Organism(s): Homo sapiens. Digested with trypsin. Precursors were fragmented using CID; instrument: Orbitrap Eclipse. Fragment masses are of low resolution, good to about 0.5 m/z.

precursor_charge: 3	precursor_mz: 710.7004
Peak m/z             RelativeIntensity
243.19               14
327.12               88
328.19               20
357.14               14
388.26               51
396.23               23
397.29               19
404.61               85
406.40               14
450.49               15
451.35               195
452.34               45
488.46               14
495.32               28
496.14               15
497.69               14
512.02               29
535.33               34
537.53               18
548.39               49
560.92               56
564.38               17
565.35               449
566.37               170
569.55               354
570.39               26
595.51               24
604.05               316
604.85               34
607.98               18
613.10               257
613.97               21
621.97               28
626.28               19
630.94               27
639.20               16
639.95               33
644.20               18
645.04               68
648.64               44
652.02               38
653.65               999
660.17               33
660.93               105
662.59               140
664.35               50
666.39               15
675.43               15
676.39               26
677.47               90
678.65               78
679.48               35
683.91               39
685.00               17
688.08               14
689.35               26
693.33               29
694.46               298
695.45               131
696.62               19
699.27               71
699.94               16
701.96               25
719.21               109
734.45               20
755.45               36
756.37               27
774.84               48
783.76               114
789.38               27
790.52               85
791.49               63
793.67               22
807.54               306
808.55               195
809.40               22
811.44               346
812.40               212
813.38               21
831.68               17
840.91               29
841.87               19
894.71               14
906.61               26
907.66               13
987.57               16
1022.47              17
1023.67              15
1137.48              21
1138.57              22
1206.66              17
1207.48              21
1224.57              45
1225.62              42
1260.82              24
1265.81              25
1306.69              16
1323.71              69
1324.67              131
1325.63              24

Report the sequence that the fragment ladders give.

A neutral mass of 2129.079 Da follows from the precursor at m/z 710.7004 with charge 3+.

y series, read from the C-terminus, beginning at water plus a proton (19.018):
y1 451.35: +432.33 = K(+304.21)
y2 565.35: +114.00 = N
y3 694.46: +129.11 = E
y4 807.54: +113.08 = L/I
y5 906.61: +99.07 = V
Beyond the last y ion, up to the whole peptide (MH+): 1223.48 = a gap that this step does not resolve

b series, read from the N-terminus, beginning at a proton (1.007):
b2 535.33: +534.32 = a gap (could be D + D, or E + T, or M + V, after taking off the terminal +304.21, in either order)
b3 664.35: +129.02 = E
b4 811.44: +147.09 = perhaps F, or M(+15.99)
b? 1137.48: +326.04 = perhaps Y + Y
b? 1224.57: +87.09 = S
b? 1323.71: +99.14 = V

That gives <534.32>E<147.09><326.04>SVLENK[TMTpro]; these steps do not settle the rest. I and L are not distinguished.

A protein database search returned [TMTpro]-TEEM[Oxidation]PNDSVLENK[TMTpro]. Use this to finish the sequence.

534.32: [TMTpro]-TE, 534.297 by calculation
147.09: M[Oxidation], 147.035 by calculation
326.04: PND, 326.123 by calculation
Peptide mass: 2129.081 Da (calculated).

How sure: 0.99
Fragment matches:
y4 2+ 404.61
y1 451.35
y1 iso1 452.34
b2 535.33
y2-NH3 548.39
y2 565.35
y2 iso1 566.37
b7 2+ 569.55
b8-H2O 2+ 604.05
b8 2+ 613.10
b9-H2O 2+ 653.65
b9 2+ 662.59
b3 664.35
y3-NH3 677.47
y3 694.46
y3 iso1 695.45
b10 2+ 719.21
b11 2+ 783.76
y4-NH3 790.52
y4 807.54
y4 iso1 808.55
b4 811.44
b4 iso1 812.40
y5 906.61
y5 iso1 907.66
b7 1137.48
b8 1224.57
b8 iso1 1225.62
b9 1323.71